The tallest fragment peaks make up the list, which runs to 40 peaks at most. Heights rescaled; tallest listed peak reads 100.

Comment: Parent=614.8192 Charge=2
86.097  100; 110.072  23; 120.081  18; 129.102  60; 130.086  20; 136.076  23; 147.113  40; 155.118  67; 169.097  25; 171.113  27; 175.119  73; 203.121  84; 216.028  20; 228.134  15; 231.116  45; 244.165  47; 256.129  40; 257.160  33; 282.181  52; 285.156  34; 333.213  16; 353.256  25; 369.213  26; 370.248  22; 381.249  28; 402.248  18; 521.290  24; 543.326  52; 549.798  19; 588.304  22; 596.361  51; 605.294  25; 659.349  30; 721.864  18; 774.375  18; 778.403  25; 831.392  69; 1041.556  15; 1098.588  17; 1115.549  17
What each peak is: y1 +R 175.119; y3 +VQ 402.248; y5 +AD 588.304; y6 +A 659.349; y7 +D 774.375; y8 +G 831.392; y12 1115.549; b2 +IG 171.113; b3 +G 228.134; b4 +G 285.156; a4 257.160; immonium L/I 86.097
Putative IDs: {"IGGGLGDAADVQR": "99%"}
Precursor error: +2.5 ppm | Intensity explained: 33% | Bonds covered: 10 of 12 | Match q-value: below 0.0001 | Protein match: Ribosomal protein S6 kinase beta-2 (Rps6kb2, Q9Z1M4) | Species: Mus musculus | Order not shown by the fragments: A9-D10, V11-Q12

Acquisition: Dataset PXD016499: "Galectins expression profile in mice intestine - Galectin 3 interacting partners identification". The biological material was derived from Mus musculus. Recorded for this sample: strain: C57BL/6; material: jejunum enterocytes. Cleaved with trypsin. Fragmentation: HCD.